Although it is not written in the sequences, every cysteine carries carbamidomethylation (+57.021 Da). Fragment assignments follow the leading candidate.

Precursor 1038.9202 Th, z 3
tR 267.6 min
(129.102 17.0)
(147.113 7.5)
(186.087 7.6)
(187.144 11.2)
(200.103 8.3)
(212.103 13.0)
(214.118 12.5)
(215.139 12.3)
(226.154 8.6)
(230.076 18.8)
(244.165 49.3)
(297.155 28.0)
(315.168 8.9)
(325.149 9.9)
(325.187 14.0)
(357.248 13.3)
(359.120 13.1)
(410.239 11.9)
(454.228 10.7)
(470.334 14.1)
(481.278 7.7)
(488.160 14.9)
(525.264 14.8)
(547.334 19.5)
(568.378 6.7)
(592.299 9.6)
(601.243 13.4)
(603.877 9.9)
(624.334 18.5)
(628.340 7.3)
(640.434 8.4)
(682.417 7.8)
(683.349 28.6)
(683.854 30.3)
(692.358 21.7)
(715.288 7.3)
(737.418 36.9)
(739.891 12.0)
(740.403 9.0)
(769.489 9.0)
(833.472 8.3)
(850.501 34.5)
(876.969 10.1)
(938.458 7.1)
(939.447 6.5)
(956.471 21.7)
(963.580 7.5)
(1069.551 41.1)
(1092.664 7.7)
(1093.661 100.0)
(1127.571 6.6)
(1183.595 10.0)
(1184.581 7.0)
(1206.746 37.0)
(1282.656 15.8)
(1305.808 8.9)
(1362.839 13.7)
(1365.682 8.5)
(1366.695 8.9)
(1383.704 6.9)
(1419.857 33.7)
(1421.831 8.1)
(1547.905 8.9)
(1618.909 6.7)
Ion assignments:
y1-18	129.102
y1	147.113
internal QG	186.087
internal TI-28	187.144
internal AQ	200.103
internal PN	212.103
internal GGV	214.118
internal TI	215.139
y2-18	226.154
b2	230.076
y2	244.165
internal GGVT	315.168
internal LPN	325.187
y3	357.248
b3	359.120
internal PNIQ[Deamidated]	454.228
y4	470.334
b4	488.160
internal PNIQ[Deamidated]A	525.264
y10^2+	547.334
b11^2+	592.299
b5	601.243
y11^2+	603.877
internal PNIQ[Deamidated]AV	624.334
y6	640.434
b13-18^2+	683.349
b13-17^2+	683.854
b13^2+	692.358
b6	715.288
b14-18^2+	739.891
y7	769.489
b17^2+	876.969
b8-18	938.458
b8-17	939.447
b8	956.471
b9	1069.551
y10	1093.661
b11	1183.595
y11	1206.746
b12	1282.656
y12	1305.808
y13	1362.839
b13-18	1365.682
b13-17	1366.695
b13	1383.704
y14	1419.857
y15	1547.905
Best hit: NDEELNKLLGGVTIAQGGVLPNIQ[Deamidated]AVLLPK [favoured, 80%]; alternatively NDEELNKLLGGVTIAQGGVLPN[Deamidated]IQAVLLPK [outside chance, 20%]
Neutral mass: 3113.739 Da

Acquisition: The analysed material came from Homo sapiens. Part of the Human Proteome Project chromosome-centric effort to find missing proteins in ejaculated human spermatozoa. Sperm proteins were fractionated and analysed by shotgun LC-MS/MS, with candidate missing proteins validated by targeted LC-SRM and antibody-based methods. Sample conditions: material: ejaculated spermatozoa. Enzyme used for proteolysis: trypsin. Ions fragmented via HCD.